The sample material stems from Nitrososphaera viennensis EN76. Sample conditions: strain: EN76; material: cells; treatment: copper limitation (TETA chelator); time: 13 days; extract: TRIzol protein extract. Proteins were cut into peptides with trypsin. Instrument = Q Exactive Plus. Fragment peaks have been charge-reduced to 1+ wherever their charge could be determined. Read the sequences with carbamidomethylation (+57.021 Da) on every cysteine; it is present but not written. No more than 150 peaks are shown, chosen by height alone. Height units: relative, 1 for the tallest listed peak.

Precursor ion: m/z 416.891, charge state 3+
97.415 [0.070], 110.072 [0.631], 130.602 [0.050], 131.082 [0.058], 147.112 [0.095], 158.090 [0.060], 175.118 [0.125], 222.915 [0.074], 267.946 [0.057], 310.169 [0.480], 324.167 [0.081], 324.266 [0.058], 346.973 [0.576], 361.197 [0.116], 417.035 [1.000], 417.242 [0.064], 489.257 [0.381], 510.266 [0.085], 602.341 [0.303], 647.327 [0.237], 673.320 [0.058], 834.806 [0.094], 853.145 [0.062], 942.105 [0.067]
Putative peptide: [-17.0265]-QRELHLQWR - 0.99
Calculated monoisotopic mass: 1247.6523 Da; Matched intensity: 41%; Protein match: Nitrogen regulatory protein P-II (glnB, A0A060HHF7); Position in protein: 39-47; Species: Nitrososphaera viennensis
Peak assignments:
110.072: imm H
158.090: y1-NH3
175.118: y1
324.167: b5++
361.197: y2
489.257: y3
510.266: b4
602.341: y4
647.327: b5